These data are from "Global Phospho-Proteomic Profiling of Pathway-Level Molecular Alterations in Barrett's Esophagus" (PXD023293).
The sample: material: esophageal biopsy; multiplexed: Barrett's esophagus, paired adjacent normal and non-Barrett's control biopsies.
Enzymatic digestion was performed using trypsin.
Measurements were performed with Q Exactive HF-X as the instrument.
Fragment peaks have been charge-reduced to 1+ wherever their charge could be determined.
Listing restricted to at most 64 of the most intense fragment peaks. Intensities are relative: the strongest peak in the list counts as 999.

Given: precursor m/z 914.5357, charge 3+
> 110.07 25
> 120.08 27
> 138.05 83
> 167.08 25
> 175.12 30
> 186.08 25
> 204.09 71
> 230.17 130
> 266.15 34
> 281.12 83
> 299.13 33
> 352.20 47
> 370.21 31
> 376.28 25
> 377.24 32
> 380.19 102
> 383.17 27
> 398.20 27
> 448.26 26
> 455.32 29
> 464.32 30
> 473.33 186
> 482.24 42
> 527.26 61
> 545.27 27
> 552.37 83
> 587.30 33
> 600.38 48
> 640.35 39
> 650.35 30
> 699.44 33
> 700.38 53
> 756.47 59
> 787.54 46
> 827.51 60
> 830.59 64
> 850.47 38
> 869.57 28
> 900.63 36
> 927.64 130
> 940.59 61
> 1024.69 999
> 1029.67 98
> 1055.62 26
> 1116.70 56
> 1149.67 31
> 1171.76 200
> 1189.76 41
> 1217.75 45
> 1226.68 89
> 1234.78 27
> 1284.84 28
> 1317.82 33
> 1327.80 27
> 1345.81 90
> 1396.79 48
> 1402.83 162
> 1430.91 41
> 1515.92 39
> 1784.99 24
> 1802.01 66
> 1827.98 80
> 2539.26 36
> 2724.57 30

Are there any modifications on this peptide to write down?
Yes. The peptide carries the following: a TMT 6/10/11-plex tag on the N-terminus and a TMT 6/10/11-plex tag on K2.

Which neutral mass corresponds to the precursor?
From (m/z − 1.00728) × 3 we get 2740.585 Da.

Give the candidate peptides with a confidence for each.
[TMT6plex]-TK[TMT6plex]VIESTQGLGNDLAGVLALQR
Posterior probability: 99%

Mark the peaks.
{"175.12": "y1", "600.38": "y5", "756.47": "y7", "827.51": "y8", "940.59": "y9", "1055.62": "y10", "1226.68": "y12", "1396.79": "y14", "787.54": "b3", "900.63": "b4", "1029.67": "b5", "1116.70": "b6", "1217.75": "b7", "1345.81": "b8", "1402.83": "b9", "1515.92": "b10", "1802.01": "b13", "1327.80": "b8-H2O", "1784.99": "b13-NH3", "1189.76": "a7", "1317.82": "a8", "230.17": "tag ion"}

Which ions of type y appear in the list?
y1, y5, y7, y8, y9, y10, y12 and y14.

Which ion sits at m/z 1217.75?
The m/z 1217.75 peak is b7, meaning the first 7 residues (TKVIEST), charge 1+.